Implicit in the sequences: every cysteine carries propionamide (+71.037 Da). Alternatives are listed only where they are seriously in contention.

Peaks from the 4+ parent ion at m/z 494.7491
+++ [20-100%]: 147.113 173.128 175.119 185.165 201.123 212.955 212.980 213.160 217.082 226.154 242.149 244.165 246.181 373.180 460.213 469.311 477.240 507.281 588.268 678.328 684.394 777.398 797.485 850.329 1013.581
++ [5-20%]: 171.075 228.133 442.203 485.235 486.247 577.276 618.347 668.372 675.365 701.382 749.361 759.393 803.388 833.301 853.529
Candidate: RSESQM(ox)DITDINTPKPK
Conf.: very high
Competing matches: -
PTMs: oxidation on M6
Formula: C81H138N24O31S
Precursor mass error: -0.4 ppm
Source protein: Neprilysin (MME, E1BPL8)
Protein positions: 3-19
Taxon: Bos taurus
Specificity: one end was not made by the enzyme
Explained peaks: y2 (244.165), b5 (588.268), y6 (684.394), y4 (469.311), y2-18 (226.154), y9^2 (507.281), b4 (460.213), b7 (850.329), b3 (373.180), y1 (147.113), y7 (797.485), b4-18 (442.203), b7-17 (833.301)

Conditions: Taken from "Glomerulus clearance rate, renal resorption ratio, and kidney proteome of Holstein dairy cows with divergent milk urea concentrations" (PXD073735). Sample organism: Bos taurus. Enzyme used for proteolysis: trypsin. MS used: Q Exactive HF.